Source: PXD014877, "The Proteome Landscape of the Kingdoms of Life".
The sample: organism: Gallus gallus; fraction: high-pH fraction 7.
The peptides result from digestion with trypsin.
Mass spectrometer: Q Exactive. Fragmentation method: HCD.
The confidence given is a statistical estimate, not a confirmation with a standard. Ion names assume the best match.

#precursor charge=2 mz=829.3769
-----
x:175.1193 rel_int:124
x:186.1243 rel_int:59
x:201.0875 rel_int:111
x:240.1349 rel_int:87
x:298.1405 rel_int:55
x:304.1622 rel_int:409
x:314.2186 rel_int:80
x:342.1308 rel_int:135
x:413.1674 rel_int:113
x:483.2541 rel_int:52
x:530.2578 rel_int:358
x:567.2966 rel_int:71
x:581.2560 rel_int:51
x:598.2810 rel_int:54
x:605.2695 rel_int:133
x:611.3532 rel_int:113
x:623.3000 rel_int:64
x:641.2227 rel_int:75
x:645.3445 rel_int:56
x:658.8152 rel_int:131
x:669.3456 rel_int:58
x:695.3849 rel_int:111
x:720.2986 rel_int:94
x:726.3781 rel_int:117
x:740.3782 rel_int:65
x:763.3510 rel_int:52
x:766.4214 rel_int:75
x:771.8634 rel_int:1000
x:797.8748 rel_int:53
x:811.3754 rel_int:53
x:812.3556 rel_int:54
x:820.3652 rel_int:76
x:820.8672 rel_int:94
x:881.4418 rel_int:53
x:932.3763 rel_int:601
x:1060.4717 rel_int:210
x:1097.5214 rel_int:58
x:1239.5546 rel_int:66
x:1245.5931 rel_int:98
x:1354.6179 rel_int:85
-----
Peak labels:
* 175.1193 = y1 +R
* 304.1622 = y2 +E
* 605.2695 = y4 +WD
* 720.2986 = y5 +D
* 932.3763 = y7 +PD
* 1060.4717 = y8 +K
* 1245.5931 = y9 +K(cam)
* 623.3000 = y9 2+
* 658.8152 = y10 2+ +A
* 771.8634 = y12 2+ +PE
* 342.1308 = b3 +DPE
* 413.1674 = b4 +A
* 598.2810 = b5 +K(cam)
* 726.3781 = b6 +K
* 1239.5546 = b10
* 763.3510 = y12-NH3 2+
* 581.2560 = b5-NH3
* 820.3652 = precursor-H2O 2+
* 820.8672 = precursor-NH3 2+
* 201.0875 = EA internal
* 298.1405 = PEA internal
* 314.2186 = K(cam)K internal
* 483.2541 = PEAK(cam) internal
* 611.3532 = PEAK(cam)K internal
Candidates, best first:
1. DPEAK(cam)KPDDWDER - very likely, 90%
Monoisotopic mass: 1656.7380 Da
Error: +0.8 ppm
Precursor neutral mass: 1656.739 Da
Order not fixed by the main ion series: P2-E3, P7-D8